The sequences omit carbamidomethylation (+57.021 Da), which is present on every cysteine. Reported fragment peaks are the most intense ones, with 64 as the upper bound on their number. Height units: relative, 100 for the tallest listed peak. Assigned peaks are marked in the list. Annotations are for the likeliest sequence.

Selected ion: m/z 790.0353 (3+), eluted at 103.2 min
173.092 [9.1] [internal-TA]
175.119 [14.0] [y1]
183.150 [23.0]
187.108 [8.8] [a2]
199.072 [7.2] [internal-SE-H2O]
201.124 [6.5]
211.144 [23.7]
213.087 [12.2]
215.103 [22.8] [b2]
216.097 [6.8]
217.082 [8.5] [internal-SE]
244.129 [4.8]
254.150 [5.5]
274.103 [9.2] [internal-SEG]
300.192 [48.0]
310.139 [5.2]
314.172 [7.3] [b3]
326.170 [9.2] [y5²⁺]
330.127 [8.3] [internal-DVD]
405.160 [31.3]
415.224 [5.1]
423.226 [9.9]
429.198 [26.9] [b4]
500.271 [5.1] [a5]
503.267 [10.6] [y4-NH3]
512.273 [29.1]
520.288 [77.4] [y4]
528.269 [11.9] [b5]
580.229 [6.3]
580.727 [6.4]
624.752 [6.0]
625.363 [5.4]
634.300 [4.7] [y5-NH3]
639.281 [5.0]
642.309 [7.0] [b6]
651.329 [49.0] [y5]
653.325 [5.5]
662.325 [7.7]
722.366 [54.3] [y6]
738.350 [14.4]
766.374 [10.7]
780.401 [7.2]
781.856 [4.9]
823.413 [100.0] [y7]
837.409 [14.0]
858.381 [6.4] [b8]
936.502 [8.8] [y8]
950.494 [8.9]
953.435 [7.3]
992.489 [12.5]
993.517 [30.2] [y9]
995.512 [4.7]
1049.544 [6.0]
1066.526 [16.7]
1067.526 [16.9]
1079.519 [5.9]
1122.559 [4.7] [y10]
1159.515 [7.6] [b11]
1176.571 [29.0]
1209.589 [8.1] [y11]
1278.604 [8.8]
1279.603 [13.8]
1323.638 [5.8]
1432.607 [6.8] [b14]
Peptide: VDVDVNSETAESEGITAMPTFR (99%)
Mods: none
Chemical formula: C99H158N26O39S
Monoisotopic mass: 2367.0900 Da
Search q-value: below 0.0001
Protein: Thioredoxin (NEMVEDRAFT_v1g236543, A7RQN2)
Measured neutral mass: 2367.084 Da

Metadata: Organism of origin: Nematostella vectensis. Digestion of the proteins employed trypsin. Tandem mass spectra were obtained on Q Exactive by means of HCD fragmentation.